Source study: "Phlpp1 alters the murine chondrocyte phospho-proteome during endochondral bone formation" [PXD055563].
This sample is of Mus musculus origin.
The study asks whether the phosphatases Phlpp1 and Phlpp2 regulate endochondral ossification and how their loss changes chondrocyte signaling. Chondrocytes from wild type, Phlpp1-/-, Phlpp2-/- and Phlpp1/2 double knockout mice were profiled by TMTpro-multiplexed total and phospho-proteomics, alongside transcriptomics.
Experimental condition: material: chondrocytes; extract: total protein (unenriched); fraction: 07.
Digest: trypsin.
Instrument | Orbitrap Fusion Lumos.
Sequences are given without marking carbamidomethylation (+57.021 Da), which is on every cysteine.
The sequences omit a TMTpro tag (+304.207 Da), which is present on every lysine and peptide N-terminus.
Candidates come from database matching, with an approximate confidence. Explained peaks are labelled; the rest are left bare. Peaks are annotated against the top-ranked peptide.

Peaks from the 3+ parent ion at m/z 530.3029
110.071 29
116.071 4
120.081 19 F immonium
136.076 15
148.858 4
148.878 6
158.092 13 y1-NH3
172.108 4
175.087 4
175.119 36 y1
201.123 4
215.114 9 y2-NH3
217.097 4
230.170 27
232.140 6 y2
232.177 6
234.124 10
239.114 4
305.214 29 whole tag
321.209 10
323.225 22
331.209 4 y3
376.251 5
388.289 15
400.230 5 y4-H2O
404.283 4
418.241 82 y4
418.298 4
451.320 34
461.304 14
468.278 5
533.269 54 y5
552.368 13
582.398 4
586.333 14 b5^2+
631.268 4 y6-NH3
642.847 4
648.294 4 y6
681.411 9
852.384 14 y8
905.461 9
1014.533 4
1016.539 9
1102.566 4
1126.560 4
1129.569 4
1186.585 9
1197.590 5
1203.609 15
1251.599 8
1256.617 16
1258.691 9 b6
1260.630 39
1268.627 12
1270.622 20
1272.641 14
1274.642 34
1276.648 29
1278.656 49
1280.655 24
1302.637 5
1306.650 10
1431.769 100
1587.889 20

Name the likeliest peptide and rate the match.
KGFDDSVGR
Certainty: high
Runners-up: n/a